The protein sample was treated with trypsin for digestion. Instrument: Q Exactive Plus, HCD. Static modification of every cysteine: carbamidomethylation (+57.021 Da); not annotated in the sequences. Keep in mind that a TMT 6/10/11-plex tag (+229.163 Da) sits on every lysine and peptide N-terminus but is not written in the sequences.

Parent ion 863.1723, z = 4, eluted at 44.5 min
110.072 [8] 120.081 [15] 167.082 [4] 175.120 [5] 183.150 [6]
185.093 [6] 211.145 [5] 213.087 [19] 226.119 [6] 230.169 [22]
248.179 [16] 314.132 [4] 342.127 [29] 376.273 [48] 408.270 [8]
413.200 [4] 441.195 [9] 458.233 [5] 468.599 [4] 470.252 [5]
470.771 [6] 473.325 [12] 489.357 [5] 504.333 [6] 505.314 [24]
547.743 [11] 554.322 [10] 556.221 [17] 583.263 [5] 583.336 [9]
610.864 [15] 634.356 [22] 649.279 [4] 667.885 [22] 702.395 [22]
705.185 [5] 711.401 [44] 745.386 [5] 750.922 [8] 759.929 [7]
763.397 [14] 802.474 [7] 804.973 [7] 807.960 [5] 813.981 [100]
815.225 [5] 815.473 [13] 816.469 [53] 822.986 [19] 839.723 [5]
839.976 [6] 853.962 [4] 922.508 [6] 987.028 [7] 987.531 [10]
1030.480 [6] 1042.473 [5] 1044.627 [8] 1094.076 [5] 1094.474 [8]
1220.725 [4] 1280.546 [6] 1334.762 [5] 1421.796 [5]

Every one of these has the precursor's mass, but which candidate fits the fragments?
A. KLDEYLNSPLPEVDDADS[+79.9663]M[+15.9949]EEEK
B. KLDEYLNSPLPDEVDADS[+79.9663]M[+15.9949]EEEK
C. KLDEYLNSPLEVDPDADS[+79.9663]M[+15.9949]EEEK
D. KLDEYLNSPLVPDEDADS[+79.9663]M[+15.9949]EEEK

Option B. Count of matched b and y ions: 15 for A, 17 for B, 15 for C and 15 for D.

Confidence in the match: 99%
Fragment ions:
y(1) 376.273
y(2) 505.314
y(3) 634.356
y(4) 763.397
b(3)^2 408.270
b(5)^2 554.322
b(6) 1220.725
b(6)^2 610.864
b(7) 1334.762
b(7)^2 667.885
b(8) 1421.796
b(8)^2 711.401
b(9)^2 759.929
b(10)^2 816.469
b(12)^2 922.508
b(13)^2 987.028
b(15)^2 1094.076
y(4)-18 745.386
y(7)-98 1094.474
y(7)-98^2 547.743
y(8)-98^2 583.263
y(9)-98 1280.546
b(8)-18^2 702.395
b(9)-18^2 750.922
b(10)-17^2 807.960
internal SP-18 167.082
internal PL-28 183.150
internal SP 185.093
internal PL 211.145
internal PD 213.087
internal PDE 342.127
internal PDEV 441.195
internal PDEVD 556.221
whole tag 230.169
b(13)^2 13C 987.531